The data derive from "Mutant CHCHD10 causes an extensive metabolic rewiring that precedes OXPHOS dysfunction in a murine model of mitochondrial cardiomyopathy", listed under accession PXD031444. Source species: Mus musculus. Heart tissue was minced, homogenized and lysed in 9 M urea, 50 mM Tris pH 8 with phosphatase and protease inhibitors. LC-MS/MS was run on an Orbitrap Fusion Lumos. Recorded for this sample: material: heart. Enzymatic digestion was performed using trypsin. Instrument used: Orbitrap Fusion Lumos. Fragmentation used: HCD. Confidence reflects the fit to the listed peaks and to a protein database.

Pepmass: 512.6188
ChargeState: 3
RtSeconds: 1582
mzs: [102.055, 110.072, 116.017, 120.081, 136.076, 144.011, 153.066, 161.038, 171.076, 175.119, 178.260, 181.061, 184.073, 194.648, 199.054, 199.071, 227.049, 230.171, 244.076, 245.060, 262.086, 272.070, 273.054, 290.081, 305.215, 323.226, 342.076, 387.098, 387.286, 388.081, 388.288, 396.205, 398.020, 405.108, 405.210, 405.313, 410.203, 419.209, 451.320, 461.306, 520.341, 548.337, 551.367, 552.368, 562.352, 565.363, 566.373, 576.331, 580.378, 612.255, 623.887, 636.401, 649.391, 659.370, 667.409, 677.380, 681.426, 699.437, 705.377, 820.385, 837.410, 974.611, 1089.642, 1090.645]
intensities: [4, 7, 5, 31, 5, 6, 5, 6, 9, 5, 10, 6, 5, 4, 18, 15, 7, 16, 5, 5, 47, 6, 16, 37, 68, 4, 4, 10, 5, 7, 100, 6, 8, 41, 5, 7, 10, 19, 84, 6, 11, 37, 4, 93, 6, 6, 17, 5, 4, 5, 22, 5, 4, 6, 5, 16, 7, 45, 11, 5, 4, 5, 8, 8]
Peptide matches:
  C[Carbamidomethyl]EDK[TMTpro]FTK[TMTpro] (confidence 0.99)
Modifications: carbamidomethylation on C1, a TMTpro tag on K4 and a TMTpro tag on K7
Molecular formula: C55[13C]14H112N12[15N]4O20S
Calculated monoisotopic mass: 1534.8311 Da
Intensity explained: 62%
Bond coverage: 5 of 6
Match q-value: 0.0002
Matched peaks: 451.320 (y1); 552.368 (y2); 699.437 (y3); 566.373 (y4^2); 623.887 (y5^2); 290.081 (b2); 405.108 (b3); 837.410 (b4); 419.209 (b4^2); 681.426 (y3-18); 272.070 (b2-18); 387.098 (b3-18); 820.385 (b4-17); 410.203 (b4-18^2); 262.086 (a2); 520.341 (internal DK[TMTpro]-28); 548.337 (internal DK[TMTpro]); 580.378 (internal K[TMTpro]F); 659.370 (internal EDK[TMTpro]-18); 677.380 (internal EDK[TMTpro]); 102.055 (E immonium); 120.081 (F immonium); 305.215 (intact tag)